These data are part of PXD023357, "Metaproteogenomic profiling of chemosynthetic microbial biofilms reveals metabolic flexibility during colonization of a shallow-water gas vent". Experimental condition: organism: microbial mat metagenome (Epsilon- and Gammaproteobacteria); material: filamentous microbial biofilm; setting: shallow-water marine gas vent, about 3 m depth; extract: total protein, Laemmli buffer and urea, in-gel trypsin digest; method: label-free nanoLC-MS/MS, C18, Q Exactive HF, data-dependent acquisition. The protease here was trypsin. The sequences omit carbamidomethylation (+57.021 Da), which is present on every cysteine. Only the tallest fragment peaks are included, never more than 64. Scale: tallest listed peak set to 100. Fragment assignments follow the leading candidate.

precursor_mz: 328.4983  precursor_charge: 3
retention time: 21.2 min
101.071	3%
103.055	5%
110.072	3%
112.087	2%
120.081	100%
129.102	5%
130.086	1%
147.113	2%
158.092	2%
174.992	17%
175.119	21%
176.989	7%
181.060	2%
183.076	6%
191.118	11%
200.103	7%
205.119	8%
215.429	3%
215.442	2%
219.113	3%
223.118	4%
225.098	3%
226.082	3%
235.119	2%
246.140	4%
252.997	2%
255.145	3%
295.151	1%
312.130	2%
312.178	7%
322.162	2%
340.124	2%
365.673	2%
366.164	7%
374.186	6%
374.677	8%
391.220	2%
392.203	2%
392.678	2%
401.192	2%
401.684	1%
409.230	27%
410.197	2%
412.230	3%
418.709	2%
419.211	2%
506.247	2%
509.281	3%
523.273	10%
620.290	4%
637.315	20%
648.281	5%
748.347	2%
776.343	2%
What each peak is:
m/z 175.119: y1
m/z 312.178: y2
m/z 409.230: y3
m/z 205.119: y3++
m/z 523.273: y4
m/z 637.315: y5
m/z 418.709: y7++
m/z 219.113: b2
m/z 158.092: y1-NH3
m/z 295.151: y2-NH3
m/z 391.220: y3-H2O
m/z 392.203: y3-NH3
m/z 506.247: y4-NH3
m/z 620.290: y5-NH3
m/z 748.347: y6-NH3
m/z 374.677: y6-NH3++
m/z 410.197: y7-NH3++
m/z 191.118: a2
m/z 200.103: internal AQ
m/z 235.119: internal PH
m/z 101.071: immonium Q
m/z 110.072: immonium H
m/z 112.087: immonium R-NH3
m/z 120.081: immonium F
m/z 419.211: y7++ 13C
Candidates, best first:
#1 FAQNNPHR, confident
Mods: none; Error: -0.2 ppm; Matched intensity: 70%; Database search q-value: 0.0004; Precursor neutral mass: 982.473 Da; Order not shown by the fragments: none